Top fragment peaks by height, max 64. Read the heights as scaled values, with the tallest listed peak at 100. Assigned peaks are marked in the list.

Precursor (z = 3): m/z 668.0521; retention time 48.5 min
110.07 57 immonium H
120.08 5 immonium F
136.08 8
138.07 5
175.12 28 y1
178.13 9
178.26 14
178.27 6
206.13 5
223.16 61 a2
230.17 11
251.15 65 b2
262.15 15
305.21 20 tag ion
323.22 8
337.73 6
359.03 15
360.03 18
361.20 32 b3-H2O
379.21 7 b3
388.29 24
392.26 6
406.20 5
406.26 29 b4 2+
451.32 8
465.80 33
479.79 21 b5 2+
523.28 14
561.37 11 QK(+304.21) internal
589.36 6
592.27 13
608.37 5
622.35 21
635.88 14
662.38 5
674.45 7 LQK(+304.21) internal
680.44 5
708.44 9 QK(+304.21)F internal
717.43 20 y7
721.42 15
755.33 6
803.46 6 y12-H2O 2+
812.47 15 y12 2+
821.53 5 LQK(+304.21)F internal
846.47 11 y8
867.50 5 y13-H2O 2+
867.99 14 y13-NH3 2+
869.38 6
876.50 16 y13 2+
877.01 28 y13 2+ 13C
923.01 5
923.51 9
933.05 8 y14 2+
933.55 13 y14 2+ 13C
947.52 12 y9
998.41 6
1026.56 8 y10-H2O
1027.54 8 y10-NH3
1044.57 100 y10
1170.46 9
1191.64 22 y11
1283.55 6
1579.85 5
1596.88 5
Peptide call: HLQK(+304.21)FPTEGLSSVVR, very strong
Mods: a TMTpro tag on K4
Molecular formula: C84[13C]7H149N23[15N]2O25
Error: +0.6 ppm
Share of listed intensity explained: 65%
Cleavages seen: 9 of 14
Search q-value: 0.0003
Protein's organism: Mus musculus

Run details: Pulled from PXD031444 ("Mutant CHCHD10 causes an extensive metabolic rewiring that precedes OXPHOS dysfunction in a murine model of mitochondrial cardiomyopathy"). The sample originates from Mus musculus. Experimental condition: material: heart. Enzymatic digestion was performed using trypsin. Spectra were recorded on Orbitrap Fusion Lumos using HCD fragmentation.